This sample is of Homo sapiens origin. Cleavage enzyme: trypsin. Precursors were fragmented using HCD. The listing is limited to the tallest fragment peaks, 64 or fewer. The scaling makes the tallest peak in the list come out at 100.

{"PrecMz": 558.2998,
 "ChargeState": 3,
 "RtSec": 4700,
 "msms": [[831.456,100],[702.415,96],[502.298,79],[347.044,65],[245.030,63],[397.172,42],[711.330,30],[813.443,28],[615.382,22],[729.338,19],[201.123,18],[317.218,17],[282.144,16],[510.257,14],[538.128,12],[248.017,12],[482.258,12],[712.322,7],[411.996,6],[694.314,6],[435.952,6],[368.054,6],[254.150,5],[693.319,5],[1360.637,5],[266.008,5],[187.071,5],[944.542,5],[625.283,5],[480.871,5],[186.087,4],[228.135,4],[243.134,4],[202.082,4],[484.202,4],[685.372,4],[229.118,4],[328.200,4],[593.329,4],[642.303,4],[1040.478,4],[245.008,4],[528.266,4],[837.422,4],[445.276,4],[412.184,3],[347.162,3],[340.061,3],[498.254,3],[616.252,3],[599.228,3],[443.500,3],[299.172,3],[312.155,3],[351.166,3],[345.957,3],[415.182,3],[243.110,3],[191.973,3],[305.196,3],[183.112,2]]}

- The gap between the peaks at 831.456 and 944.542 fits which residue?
  The residue mass of leucine or isoleucine (L/I) is 113.084, which matches the gap of 113.086.

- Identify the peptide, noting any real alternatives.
  * EGLDINSLESLGQGIK	confident, 99%

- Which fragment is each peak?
  831.456 -> y8, 702.415 -> y7, 502.298 -> y5, 397.172 -> b4-H2O, 711.330 -> b7-H2O, 813.443 -> y8-H2O, 615.382 -> y6, 729.338 -> b7, 201.123 -> int(SL), 317.218 -> y3, 282.144 -> b3-H2O, 510.257 -> b5-H2O, 187.071 -> b2, 944.542 -> y9, 625.283 -> b6-NH3, 186.087 -> int(GQ), 228.135 -> int(IN), 243.134 -> int(LE), 202.082 -> int(NS), 229.118 -> int(LD), 642.303 -> b6, 528.266 -> b5, 445.276 -> y4, 299.172 -> int(LGQ), 415.182 -> b4, 243.110 -> int(GQG), 183.112 -> int(SL-H2O)

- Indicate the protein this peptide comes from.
  Calsyntenin-2 (CLSTN2, Q9H4D0), residues 543 to 558.

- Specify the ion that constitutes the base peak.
  m/z 831.456 corresponds to y8, i.e. the last 8 residues (ESLGQGIK), charge 1+.

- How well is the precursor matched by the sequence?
  The expected m/z is 558.2966, making the error +5.8 ppm.